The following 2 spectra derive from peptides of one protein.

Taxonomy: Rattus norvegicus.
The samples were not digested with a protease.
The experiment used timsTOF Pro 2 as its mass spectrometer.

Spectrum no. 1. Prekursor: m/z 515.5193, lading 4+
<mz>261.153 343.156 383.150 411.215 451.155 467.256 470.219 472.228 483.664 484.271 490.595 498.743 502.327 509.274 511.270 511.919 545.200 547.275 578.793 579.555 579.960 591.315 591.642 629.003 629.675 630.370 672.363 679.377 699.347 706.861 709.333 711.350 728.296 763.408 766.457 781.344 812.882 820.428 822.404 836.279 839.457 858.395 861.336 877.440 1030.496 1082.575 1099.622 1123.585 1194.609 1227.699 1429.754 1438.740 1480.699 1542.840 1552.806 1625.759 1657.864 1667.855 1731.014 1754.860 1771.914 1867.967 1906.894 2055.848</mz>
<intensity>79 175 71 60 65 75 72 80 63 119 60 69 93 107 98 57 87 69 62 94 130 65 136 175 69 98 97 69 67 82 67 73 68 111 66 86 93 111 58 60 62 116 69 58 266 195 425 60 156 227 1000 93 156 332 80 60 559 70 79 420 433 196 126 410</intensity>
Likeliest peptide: SSLNDISDKPEKDQLKNK
Chance of being right: 0.98
Alternatives: none found
Peak identities: 261.15: y2; 502.33: y4; 1099.62: y9; 1227.70: y10; 1429.75: y12; 1542.84: y13; 1657.86: y14; 1771.91: y15; 591.32: y15³⁺; 629.00: y16³⁺; 1082.58: y9-NH3; 706.86: y12-NH3²⁺; 763.41: y13-NH3²⁺; 820.43: y14-H2O²⁺; 1754.86: y15-NH3; 877.44: y15-H2O²⁺; 1867.97: y16-NH3; 472.23: b9-NH3²⁺; 511.27: parent-NH3⁴⁺; 343.16: internal LND; 470.22: internal DKPE; 591.64: y15³⁺ iso1

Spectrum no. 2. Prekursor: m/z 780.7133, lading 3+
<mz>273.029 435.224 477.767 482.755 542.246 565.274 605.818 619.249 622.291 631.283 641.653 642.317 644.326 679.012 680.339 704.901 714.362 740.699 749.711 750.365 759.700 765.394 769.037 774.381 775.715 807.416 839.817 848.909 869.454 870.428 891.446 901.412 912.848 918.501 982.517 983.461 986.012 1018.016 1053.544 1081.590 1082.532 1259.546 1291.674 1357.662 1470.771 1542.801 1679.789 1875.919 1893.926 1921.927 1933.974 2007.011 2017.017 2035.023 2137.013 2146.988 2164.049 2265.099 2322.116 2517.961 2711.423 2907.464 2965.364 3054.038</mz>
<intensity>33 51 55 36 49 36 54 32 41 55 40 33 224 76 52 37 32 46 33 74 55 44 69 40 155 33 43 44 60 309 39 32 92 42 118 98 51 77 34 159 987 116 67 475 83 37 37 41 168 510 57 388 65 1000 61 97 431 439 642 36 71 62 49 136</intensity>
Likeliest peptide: REASSLPQLVEM[Oxidation]IADHQIETG
Chance of being right: 0.99
Alternatives: none found
Peak identities: 983.46: y9; 1259.55: y11; 848.91: y15²⁺; 644.33: b6; 869.45: b8; 435.22: b8²⁺; 982.52: b9; 1081.59: b10; 605.82: b11²⁺; 1357.66: b12; 1470.77: b13; 1921.93: b17; 2035.02: b18; 1018.02: b18²⁺; 2164.05: b19; 1082.53: b19²⁺; 2265.10: b20; 1679.79: y15-NH3; 482.76: b9-H2O²⁺; 2017.02: b18-H2O; 2146.99: b19-NH3; 1893.93: a17; 2007.01: a18

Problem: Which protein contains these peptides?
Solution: Electrogenic sodium bicarbonate cotransporter 1 (Slc4a4, Q9JI66).

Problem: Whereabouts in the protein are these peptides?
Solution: REASSLPQLVEMIADHQIETG (174-194), SSLNDISDKPEKDQLKNK (256-273).

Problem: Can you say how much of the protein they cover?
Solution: 39 of 1079 residues, which is 4%.